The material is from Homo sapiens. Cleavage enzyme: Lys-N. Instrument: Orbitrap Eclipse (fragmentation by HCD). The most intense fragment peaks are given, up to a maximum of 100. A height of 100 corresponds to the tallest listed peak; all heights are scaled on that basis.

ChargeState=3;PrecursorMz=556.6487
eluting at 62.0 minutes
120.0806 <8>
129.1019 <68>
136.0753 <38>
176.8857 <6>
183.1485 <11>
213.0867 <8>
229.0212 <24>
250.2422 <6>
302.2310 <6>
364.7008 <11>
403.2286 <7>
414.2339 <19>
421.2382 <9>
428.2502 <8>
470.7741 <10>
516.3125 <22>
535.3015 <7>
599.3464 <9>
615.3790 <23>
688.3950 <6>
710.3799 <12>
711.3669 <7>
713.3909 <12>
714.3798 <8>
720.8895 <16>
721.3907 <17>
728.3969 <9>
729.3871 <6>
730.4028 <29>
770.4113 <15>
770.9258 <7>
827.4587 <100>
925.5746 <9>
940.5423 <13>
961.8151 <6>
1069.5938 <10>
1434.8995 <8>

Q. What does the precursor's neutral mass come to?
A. Applying (m/z − 1.00728) × 3 yields 1666.924 Da.

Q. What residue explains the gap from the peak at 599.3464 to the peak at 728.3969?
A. That is a gap of 129.0505, so it matches glutamate (E) (residue mass 129.0426).

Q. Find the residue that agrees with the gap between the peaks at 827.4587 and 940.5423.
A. The gap equals 113.0836 and corresponds to leucine or isoleucine (L/I), which has a residue mass of 113.0841.

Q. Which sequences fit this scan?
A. KVDGAKELPDVLERV (99%)

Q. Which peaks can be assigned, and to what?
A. 403.2286 = y3, 516.3125 = y4, 615.3790 = y5, 730.4028 = y6, 827.4587 = y7, 414.2339 = y7++, 940.5423 = y8, 470.7741 = y8++, 1069.5938 = y9, 535.3015 = y9++, 720.8895 = y13++, 770.4113 = y14++, 599.3464 = b6, 728.3969 = b7, 364.7008 = b7++, 421.2382 = b8++, 713.3909 = y6-NH3, 710.3799 = b7-H2O, 711.3669 = b7-NH3, 213.0867 = PD internal, 721.3907 = y13++ isotope

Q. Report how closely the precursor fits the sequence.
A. Error -0.7 ppm vs. calculated m/z 556.6491.

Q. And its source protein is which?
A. Prolyl endopeptidase (PREP, P48147), residues 157 to 171.

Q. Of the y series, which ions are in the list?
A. y3, y4, y5, y6, y7, y8, y9, y13 and y14.

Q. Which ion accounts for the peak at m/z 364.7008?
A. At m/z 364.7008 the ion is b7++, which denotes the first 7 residues (KVDGAKE), charge 2+.